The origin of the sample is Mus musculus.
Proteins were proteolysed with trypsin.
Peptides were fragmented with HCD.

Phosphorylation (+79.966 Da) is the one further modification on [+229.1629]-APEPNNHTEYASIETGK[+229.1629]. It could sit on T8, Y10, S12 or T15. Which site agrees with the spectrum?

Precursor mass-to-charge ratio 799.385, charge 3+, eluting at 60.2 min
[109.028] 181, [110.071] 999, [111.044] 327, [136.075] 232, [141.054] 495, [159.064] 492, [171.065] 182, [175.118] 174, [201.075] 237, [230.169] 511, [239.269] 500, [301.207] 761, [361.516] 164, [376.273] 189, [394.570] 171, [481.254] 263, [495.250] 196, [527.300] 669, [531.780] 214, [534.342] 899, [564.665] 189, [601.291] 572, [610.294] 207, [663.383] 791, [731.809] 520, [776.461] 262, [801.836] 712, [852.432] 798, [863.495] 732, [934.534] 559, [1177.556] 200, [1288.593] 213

The ions b9^2 at 610.294 and y8 at 1177.556 fit Y10 and not T8. Y10 accounts for b10^2 at 731.809, y6 at 863.495 and y7 at 934.534, which S12 cannot do. Take y3 at 534.342, y4 at 663.383 and y6 at 863.495: this evidence fits Y10 and not T15. Result: site Y10, [+229.1629]-APEPNNHTEY[+79.9663]ASIETGK[+229.1629].

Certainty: very strong
Labelled peaks: imm H at 110.071, imm Y at 136.075, whole tag at 230.169, b1 at 301.207, y1 at 376.273, b7^2 at 495.250, b3 at 527.300, y3 at 534.342, b9-H2O^2 at 601.291, b9^2 at 610.294, y4 at 663.383, b10^2 at 731.809, y5 at 776.461, b12-H2O^2 at 801.836, b6 at 852.432, y6 at 863.495, y7 at 934.534, y8 at 1177.556, y9-H2O at 1288.593